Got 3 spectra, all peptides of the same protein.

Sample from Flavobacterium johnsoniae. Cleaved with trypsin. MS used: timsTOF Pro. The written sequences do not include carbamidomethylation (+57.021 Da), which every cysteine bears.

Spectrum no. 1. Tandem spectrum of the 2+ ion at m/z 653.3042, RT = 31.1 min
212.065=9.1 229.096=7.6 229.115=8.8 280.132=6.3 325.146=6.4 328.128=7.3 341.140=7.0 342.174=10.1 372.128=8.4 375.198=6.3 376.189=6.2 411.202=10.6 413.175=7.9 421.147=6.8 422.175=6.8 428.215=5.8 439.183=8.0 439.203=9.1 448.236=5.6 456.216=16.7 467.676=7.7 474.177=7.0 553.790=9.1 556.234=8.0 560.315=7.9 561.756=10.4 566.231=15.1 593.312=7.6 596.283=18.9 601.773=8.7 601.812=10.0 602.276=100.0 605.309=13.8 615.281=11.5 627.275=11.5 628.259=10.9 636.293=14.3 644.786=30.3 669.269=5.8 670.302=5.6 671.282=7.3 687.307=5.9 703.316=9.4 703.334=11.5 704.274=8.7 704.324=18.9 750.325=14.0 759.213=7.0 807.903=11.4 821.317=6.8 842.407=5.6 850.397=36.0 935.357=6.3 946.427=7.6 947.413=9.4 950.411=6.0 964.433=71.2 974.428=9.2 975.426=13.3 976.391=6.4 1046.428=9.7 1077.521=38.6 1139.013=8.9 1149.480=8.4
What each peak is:
- 376.19: y3
- 602.28: y5
- 703.33: y6
- 850.40: y7
- 964.43: y8
- 1077.52: y9
- 596.28: y10^2
- 229.10: b2
- 342.17: b3
- 456.22: b4
- 704.32: b6
- 946.43: y8-18
- 947.41: y8-17
- 212.07: b2-17
- 325.15: b3-17
- 687.31: b6-17
- 644.79: p-17^2
- 375.20: int LNF
Rank 1: NNLNFTPENDK (99%)

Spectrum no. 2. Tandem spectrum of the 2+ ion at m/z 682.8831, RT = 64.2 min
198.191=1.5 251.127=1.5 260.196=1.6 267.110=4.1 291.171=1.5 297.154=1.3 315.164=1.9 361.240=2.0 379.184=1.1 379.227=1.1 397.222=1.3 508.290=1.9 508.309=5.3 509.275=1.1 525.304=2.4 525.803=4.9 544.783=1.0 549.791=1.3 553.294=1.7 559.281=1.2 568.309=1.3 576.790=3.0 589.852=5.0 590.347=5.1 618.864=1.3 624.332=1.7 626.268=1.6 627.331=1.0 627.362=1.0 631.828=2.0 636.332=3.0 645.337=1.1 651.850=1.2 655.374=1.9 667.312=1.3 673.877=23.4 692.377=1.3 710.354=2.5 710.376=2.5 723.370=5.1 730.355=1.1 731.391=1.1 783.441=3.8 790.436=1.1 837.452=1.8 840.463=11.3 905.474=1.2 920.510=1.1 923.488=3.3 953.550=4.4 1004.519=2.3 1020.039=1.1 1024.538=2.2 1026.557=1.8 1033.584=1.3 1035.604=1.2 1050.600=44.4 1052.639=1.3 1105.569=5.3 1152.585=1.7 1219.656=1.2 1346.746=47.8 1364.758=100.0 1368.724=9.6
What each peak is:
- 260.20: y2
- 361.24: y3
- 508.31: y4
- 655.37: y5
- 783.44: y6
- 840.46: y7
- 953.55: y8
- 1050.60: y9
- 525.80: y9^2
- 589.85: y10^2
- 315.16: b3
- 525.30: b5
- 710.38: b7
- 1004.52: b9
- 1105.57: b10
- 553.29: b10^2
- 1033.58: y9-17
- 297.15: b3-18
- 692.38: b7-18
- 544.78: b10-17^2
- 673.88: p-18^2
- 1364.76: p
- 509.28: int FFTL
Rank 1: EGKPLGQFFTLK (99%)

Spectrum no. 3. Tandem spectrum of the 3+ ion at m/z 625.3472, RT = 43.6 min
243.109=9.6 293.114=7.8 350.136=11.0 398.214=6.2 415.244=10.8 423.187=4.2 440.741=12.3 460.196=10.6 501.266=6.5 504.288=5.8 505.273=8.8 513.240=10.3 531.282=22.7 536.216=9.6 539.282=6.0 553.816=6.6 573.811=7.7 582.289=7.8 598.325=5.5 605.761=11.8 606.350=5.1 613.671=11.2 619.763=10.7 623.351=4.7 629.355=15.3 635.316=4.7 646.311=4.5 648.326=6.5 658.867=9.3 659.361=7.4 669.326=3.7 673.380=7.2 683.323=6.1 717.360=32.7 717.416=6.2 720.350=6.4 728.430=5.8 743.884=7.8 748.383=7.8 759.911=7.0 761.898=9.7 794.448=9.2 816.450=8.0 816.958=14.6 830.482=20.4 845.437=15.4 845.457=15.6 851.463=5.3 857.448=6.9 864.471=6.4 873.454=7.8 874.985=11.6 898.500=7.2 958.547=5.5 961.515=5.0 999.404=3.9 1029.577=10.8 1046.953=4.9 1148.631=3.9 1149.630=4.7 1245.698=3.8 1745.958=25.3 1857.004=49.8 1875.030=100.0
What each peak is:
- 531.28: y4
- 646.31: y5
- 717.36: y6
- 845.46: y7
- 958.55: y8
- 573.81: y10^2
- 1245.70: y11
- 623.35: y11^2
- 658.87: y12^2
- 759.91: y14^2
- 816.45: y15^2
- 1745.96: y16
- 629.36: b6
- 728.43: b7
- 415.24: b8^2
- 1029.58: b10
- 864.47: y16-18^2
- 898.50: b9-18
- 606.35: b12-17^2
- 816.96: y15^2 13C
Rank 1: KNLTTAVTSIKADELNR (99%)

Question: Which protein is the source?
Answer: SusC-like TonB-dependent receptor (Fjoh_3127, A5FF77).

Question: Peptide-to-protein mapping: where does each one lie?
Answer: KNLTTAVTSIKADELNR (117-133), NNLNFTPENDK (266-276), EGKPLGQFFTLK (807-818).

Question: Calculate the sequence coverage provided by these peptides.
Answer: Coverage by residue: 40 of 1003 (4%).